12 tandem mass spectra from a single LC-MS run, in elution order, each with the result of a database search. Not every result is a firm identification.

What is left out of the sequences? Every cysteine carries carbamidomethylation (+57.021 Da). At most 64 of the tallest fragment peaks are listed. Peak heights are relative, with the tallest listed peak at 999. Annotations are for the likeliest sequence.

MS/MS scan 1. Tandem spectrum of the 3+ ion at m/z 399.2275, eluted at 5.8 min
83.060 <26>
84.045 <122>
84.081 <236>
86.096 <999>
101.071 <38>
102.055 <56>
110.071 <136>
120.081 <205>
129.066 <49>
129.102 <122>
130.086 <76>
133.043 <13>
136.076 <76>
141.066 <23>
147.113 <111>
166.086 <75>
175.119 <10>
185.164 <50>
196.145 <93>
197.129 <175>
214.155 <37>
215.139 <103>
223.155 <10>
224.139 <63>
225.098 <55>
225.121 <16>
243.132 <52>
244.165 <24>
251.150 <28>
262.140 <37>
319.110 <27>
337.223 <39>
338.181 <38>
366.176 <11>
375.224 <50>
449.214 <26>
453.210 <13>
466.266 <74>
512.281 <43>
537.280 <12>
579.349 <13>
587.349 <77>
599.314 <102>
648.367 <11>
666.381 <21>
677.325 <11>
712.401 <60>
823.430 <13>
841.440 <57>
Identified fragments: 147.113 y1 +K, 262.140 y2 +D, 375.224 y3 +L, 512.281 y4 +H, 599.314 y5 +S, 712.401 y6 +I, 841.440 y7 +E, 129.102 y1-18, 130.086 y1-17, 823.430 y7-18, 224.139 b2-18, 225.121 b2-17, 337.223 b3-18, 466.266 b4-18, 579.349 b5-18, 666.381 b6-18, 101.071 a1, 214.155 a2, 215.139 internal-IE-28, 223.155 internal-HL-28, 225.098 internal-SH, 243.132 internal-IE, 251.150 internal-HL, 338.181 internal-ISH, 366.176 internal-HLD, 453.210 internal-SHLD, 84.045 imm. E-18, 84.081 imm. K-17, 86.096 imm. L/I, 102.055 imm. E, 110.071 imm. H
Likeliest peptide: QLIEISHLDK [99%]
Bonds covered: 7 of 9
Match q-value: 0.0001

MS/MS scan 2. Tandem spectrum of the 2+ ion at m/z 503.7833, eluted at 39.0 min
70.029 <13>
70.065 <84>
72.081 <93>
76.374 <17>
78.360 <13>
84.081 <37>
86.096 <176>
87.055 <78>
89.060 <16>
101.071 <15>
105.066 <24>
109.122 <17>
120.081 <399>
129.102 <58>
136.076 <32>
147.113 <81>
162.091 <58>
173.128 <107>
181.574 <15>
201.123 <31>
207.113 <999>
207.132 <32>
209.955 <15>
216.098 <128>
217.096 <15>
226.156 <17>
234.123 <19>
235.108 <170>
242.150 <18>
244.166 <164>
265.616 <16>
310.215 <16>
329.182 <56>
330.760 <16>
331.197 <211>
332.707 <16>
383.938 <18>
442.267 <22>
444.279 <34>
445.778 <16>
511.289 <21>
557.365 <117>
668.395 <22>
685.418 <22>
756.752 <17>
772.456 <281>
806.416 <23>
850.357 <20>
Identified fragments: 147.113 y1 +K, 244.166 y2 +P, 331.197 y3 +S, 444.279 y4 +L, 557.365 y5 +L, 685.418 y6 +Q, 772.456 y7 +S, 235.108 b2 +SF, 129.102 y1-18, 226.156 y2-18, 668.395 y6-17, 217.096 b2-18, 207.113 a2, 173.128 internal-LS-28, 201.123 internal-LS, 216.098 internal-SQ, 242.150 internal-QL, 329.182 internal-SQL, 442.267 internal-SQLL, 70.065 imm. P, 84.081 imm. K-17, 86.096 imm. L/I, 101.071 imm. Q, 120.081 imm. F
Likeliest peptide: SFSQLLSPK [99%]
Bonds covered: 7 of 8
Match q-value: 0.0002

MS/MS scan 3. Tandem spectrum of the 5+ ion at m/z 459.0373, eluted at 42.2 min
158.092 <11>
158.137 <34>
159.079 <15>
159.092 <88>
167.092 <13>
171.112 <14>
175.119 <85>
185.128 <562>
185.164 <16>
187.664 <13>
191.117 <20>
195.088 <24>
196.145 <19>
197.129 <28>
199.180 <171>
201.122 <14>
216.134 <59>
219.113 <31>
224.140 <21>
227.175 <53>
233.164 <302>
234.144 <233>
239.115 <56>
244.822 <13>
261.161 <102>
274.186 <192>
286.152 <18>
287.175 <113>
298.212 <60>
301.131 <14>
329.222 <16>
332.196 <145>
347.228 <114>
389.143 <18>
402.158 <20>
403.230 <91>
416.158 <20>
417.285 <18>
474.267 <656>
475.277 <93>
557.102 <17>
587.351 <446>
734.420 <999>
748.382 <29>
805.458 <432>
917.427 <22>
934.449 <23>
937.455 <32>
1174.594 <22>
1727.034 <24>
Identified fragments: 234.144 y2 +SK, 347.228 y3 +L, 748.382 y7, 185.128 b2 +AI, 298.212 b3 +L, 216.134 y2-18, 917.427 y8-17, 389.143 internal-WDS, 402.158 internal-DSAQ, 416.158 internal-HYD, 159.092 imm. W
Likeliest peptide: AILITHGHYDHVWDSAQLSK [90%]
Bonds covered: 5 of 19
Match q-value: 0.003
Looks chimeric with: IAFIAEVR, charge 2, m/z 459.77; its peaks: 175.119 y1, 274.186 y2, 332.196 b3, 403.230 y3, 474.267 y4, 587.351 y5, 734.420 y6, 805.458 y7

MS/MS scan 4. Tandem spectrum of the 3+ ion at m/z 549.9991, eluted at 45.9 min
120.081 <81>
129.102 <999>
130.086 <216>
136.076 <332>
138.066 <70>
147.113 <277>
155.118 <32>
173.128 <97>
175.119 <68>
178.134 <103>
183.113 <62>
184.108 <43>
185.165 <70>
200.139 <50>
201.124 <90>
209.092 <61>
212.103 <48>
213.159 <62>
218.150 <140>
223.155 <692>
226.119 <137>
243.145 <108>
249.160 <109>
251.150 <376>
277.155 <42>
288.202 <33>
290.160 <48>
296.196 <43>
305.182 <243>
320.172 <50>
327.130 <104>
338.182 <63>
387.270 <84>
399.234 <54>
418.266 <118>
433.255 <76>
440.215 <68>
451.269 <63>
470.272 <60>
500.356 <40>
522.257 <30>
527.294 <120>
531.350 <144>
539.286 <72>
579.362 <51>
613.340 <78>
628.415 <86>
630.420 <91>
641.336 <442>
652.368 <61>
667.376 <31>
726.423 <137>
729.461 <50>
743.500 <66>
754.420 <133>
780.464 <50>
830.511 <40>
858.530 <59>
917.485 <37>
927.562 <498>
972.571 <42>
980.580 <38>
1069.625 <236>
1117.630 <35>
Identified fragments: 147.113 y1 +K, 218.150 y2 +A, 305.182 y3 +S, 418.266 y4 +I, 531.350 y5 +I, 630.420 y6 +V, 743.500 y7 +L, 858.530 y8 +D, 972.571 y9 +N, 1069.625 y10 +P, 251.150 b2 +HI, 338.182 b3 +S, 451.269 b4 +I, 579.362 b5 +K, 1117.630 b10, 129.102 y1-18, 130.086 y1-17, 200.139 y2-18, 201.124 y2-17, 320.172 b3-18, 433.255 b4-18, 223.155 a2, 327.130 internal-PND, 440.215 internal-PNDL, 539.286 internal-PNDLV, 652.368 internal-PNDLVI
Likeliest peptide: HISIKPNDLVIISAK [99%]
Bonds covered: 13 of 14
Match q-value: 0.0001
Looks chimeric with: RIEAGNIYINKPTTGAIVLR, charge 4, m/z 550.57; its peaks: 175.119 y1, 288.202 y2, 387.270 y3, 399.234 b3, 470.272 b4, 500.356 y4, 527.294 b5, 628.415 y6, 641.336 b6, 729.461 y7, 754.420 b7, 830.511 y8, 917.485 b8, 927.562 y9

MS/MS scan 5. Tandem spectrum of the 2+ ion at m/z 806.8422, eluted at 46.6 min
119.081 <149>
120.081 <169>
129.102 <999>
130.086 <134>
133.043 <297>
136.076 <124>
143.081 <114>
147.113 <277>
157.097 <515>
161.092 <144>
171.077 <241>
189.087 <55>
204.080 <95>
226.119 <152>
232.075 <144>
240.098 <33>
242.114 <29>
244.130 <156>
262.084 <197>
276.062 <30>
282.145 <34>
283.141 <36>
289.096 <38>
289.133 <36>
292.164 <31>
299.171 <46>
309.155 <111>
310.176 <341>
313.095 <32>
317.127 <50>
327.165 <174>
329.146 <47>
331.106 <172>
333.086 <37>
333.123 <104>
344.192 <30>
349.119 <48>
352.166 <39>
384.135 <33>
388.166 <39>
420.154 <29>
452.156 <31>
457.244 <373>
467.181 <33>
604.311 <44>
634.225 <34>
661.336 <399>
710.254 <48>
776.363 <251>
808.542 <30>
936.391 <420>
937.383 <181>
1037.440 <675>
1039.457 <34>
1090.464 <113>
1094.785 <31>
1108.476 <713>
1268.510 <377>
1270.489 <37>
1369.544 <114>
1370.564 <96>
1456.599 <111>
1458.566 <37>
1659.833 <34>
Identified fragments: 147.113 y1 +K, 310.176 y2 +Y, 457.244 y3 +F, 604.311 y4 +F, 661.336 y5 +G, 776.363 y6 +D, 936.391 y7 +C, 1037.440 y8 +T, 1108.476 y9 +A, 1268.510 y10 +C, 1369.544 y11 +T, 1456.599 y12 +S, 157.097 b2 +GV, 244.130 b3 +S, 130.086 y1-17, 292.164 y2-18, 1090.464 y9-18, 226.119 b3-18, 327.165 b4-18, 129.102 a2, 161.092 internal-ST-28, 171.077 internal-ST-18, 189.087 internal-ST, 204.080 internal-CA-28, 232.075 internal-CA, 262.084 internal-TC, 331.106 internal-STC-18, 333.086 internal-CDG, 333.123 internal-TCA, 349.119 internal-STC, 352.166 internal-GFF, 420.154 internal-STCA, 120.081 imm. F, 133.043 imm. C(cam), 136.076 imm. Y
Likeliest peptide: GVSTCATCDGFFYK [99%]
Bonds covered: 12 of 13
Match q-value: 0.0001

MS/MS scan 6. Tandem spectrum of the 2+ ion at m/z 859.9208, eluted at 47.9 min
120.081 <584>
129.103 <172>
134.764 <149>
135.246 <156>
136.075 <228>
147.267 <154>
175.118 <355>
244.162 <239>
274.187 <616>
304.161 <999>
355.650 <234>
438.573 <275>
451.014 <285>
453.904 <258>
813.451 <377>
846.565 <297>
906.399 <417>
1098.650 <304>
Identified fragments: 175.118 y1 +R, 274.187 y2 +V, 813.451 y7, 906.399 b7, 136.075 imm. Y
Likeliest peptide: NYERDLDEIPAEVR [60%]

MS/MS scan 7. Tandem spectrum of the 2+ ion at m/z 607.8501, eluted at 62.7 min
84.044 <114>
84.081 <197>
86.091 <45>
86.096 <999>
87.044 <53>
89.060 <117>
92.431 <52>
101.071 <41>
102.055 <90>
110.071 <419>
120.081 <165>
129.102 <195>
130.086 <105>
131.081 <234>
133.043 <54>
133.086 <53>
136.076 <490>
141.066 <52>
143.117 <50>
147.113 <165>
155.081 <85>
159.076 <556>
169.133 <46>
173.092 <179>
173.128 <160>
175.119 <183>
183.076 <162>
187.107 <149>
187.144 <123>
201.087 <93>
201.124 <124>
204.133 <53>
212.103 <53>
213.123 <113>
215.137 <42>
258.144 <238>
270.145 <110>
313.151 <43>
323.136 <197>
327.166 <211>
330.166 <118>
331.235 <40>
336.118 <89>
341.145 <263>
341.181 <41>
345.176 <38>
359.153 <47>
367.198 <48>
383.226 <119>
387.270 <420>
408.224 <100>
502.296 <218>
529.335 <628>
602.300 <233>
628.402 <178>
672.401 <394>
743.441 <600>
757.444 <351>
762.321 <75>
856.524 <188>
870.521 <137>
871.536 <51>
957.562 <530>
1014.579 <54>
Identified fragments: 147.113 y1 +K, 331.235 y3 +AL, 529.335 y5 +PT, 628.402 y6 +V, 757.444 y7 +E, 870.521 y8 +I, 957.562 y9 +S, 159.076 b2 +TG, 258.144 b3 +V, 345.176 b4 +S, 129.102 y1-18, 130.086 y1-17, 141.066 b2-18, 327.166 b4-18, 131.081 a2, 270.145 internal-PTA, 330.166 internal-SIE, 383.226 internal-PTAL, 84.044 imm. E-18, 84.081 imm. K-17, 86.096 imm. L/I, 102.055 imm. E
Likeliest peptide: TGVSIEVPTALK [50%]; TGVSIEVPTAIK [35%]

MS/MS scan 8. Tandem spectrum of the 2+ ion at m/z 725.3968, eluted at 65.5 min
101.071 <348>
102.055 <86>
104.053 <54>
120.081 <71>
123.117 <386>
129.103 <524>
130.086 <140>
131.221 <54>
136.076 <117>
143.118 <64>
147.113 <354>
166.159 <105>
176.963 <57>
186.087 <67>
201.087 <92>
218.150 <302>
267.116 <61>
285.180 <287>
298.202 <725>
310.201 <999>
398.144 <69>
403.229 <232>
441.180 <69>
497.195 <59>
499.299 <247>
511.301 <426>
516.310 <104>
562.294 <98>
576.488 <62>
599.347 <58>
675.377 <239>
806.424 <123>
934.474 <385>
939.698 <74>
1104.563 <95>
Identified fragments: 147.113 y1 +K, 218.150 y2 +A, 403.229 y4 +GQ, 516.310 y5 +I, 562.294 b4, 675.377 b5 +L, 806.424 b6 +M, 934.474 b7 +Q, 1104.563 b9 +IG, 129.103 y1-18, 130.086 y1-17, 101.071 imm. Q, 102.055 imm. E, 104.053 imm. M, 136.076 imm. Y
Likeliest peptide: RYELLMQIGQAK [99%]
Bonds covered: 8 of 11
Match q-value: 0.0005

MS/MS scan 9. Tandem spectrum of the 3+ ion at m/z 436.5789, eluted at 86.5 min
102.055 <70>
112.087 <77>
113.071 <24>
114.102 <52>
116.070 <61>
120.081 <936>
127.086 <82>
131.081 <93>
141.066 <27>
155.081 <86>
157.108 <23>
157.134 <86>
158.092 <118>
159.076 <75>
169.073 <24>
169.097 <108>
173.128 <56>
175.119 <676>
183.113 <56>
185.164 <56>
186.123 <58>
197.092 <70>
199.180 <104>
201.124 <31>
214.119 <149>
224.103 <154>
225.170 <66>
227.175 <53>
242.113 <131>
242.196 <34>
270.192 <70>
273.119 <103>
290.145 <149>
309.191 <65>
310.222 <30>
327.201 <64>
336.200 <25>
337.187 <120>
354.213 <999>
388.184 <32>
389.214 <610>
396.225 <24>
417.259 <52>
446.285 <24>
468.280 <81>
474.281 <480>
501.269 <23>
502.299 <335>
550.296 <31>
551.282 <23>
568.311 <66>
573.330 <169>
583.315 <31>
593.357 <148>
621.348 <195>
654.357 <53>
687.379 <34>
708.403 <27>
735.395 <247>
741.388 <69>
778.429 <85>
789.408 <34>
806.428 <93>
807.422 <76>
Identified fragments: 175.119 y1 +R, 290.145 y2 +D, 389.214 y3 +V, 502.299 y4 +L, 573.330 y5 +A, 687.379 y6 +N, 270.192 b2 +RI, 417.259 b3 +F, 474.281 b4 +G, 621.348 b5 +F, 735.395 b6 +N, 806.428 b7 +A, 157.108 y1-18, 158.092 y1-17, 273.119 y2-17, 127.086 b2-17^2, 789.408 b7-17, 242.196 a2, 446.285 a4, 593.357 a5, 778.429 a7, 112.087 imm. R-17, 120.081 imm. F
Likeliest peptide: RIFGFNALVDR [99%]
Bonds covered: 9 of 10
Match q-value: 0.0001

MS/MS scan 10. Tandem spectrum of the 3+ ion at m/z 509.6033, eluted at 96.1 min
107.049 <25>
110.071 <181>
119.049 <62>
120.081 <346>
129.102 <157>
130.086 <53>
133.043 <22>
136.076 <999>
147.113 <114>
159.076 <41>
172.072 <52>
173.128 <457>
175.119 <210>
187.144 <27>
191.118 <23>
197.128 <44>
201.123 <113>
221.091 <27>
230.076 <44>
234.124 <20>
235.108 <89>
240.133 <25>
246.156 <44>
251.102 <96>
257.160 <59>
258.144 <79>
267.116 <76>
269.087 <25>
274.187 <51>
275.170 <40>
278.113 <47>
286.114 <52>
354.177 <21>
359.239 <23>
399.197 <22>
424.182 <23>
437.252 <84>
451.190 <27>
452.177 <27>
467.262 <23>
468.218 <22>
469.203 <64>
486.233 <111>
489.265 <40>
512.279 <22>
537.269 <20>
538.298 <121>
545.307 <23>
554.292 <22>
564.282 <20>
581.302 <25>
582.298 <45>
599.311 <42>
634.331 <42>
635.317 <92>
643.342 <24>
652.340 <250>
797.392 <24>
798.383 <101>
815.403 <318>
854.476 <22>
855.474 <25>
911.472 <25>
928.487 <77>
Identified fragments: 175.119 y1 +R, 274.187 y2 +V, 437.252 y3 +Y, 538.298 y4 +T, 652.340 y5 +N, 815.403 y6 +Y, 928.487 y7 +L, 201.123 b2 +SL, 258.144 b3 +G, 486.233 b5 +NN, 599.311 b6 +L, 257.160 y2-17, 634.331 y5-18, 635.317 y5-17, 797.392 y6-18, 798.383 y6-17, 399.197 y6-18^2, 512.279 y8-18^2, 240.133 b3-18, 354.177 b4-18, 468.218 b5-18, 469.203 b5-17, 581.302 b6-18, 173.128 a2, 172.072 internal-GN, 278.113 internal-YN, 286.114 internal-GNN, 136.076 imm. Y
Likeliest peptide: SLGNNLLYNTYVR [99%]
Bonds covered: 10 of 12
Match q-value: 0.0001

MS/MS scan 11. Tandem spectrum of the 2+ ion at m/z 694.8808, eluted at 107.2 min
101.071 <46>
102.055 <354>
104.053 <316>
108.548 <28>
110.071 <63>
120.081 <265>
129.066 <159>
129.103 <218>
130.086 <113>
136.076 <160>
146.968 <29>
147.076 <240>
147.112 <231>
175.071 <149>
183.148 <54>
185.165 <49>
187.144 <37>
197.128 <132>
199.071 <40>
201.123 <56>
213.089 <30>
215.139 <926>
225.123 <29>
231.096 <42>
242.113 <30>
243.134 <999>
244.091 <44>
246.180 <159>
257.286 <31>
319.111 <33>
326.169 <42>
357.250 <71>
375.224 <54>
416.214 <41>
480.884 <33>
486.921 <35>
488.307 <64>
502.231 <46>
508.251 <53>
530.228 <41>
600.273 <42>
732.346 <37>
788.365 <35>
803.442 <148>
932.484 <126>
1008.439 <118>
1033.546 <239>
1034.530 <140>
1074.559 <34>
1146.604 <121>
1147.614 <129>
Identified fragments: 147.112 y1 +K, 246.180 y2 +V, 375.224 y3 +E, 488.307 y4 +L, 803.442 y7 +SDI, 932.484 y8 +E, 1033.546 y9 +T, 1146.604 y10 +I, 243.134 b2 +IE, 788.365 b7, 129.103 y1-18, 130.086 y1-17, 225.123 b2-18, 215.139 a2, 231.096 internal-TE, 102.055 imm. E, 1147.614 y10 isotope
Likeliest peptide: IEITESDILEVK [99%]
Bonds covered: 9 of 11
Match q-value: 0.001

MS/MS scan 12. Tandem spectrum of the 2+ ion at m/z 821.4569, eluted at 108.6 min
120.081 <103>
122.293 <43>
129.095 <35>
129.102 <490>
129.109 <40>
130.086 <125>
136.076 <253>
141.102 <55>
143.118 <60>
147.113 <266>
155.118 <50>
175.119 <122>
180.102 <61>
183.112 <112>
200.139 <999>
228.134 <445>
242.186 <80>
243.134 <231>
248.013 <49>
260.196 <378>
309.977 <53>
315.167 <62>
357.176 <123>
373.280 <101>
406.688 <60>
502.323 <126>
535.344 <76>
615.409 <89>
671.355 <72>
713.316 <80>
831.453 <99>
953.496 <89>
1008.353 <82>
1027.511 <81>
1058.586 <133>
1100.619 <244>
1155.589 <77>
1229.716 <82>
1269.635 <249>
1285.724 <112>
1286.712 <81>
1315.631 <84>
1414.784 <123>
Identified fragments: 147.113 y1 +K, 260.196 y2 +L, 373.280 y3 +I, 502.323 y4 +E, 615.409 y5 +L, 1100.619 y9, 1285.724 y11 +GK, 1414.784 y12 +E, 228.134 b2 +NI, 357.176 b3 +E, 1027.511 b9, 1269.635 b11 +LE, 129.102 y1-18, 130.086 y1-17, 242.186 y2-18, 200.139 a2, 243.134 internal-IE, 315.167 internal-EGK
Likeliest peptide: NIEGKDQEILEILK [99%]
Bonds covered: 8 of 13
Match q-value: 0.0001

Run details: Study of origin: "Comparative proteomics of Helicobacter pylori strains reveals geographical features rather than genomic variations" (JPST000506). Recorded for this sample: organism: Helicobacter pylori. The enzyme used for digestion was trypsin.